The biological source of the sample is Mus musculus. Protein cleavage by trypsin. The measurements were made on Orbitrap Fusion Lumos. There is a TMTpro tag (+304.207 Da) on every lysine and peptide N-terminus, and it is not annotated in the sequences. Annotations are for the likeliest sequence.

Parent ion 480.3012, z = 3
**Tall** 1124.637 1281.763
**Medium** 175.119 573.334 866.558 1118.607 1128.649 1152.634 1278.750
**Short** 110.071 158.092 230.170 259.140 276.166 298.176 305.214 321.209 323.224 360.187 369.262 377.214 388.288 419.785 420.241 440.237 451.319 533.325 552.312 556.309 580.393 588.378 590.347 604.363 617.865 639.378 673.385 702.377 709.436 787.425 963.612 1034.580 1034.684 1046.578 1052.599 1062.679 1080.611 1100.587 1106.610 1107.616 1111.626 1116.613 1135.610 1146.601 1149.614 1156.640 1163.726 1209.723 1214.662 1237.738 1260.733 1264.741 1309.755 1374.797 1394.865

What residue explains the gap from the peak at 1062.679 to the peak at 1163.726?
Gap of 101.047 observed, consistent with residue mass 101.048 for threonine (T).

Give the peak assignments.
573.334,y5
175.119,y1
866.558,b2
1062.679,b4
305.214,whole tag
1034.684,a4
158.092,y1-NH3
369.262,b1++
702.377,y6
1163.726,b5
963.612,b3
556.309,y5-NH3
360.187,y3-NH3
276.166,y2
259.140,y2-NH3
377.214,y3

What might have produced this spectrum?
KEPVTTR
Conf.: 99%
Other contenders: -

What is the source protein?
Keratin, type I cytoskeletal 17 (Krt17, Q9QWL7), residues 401 to 407 (shared; other genes: 1).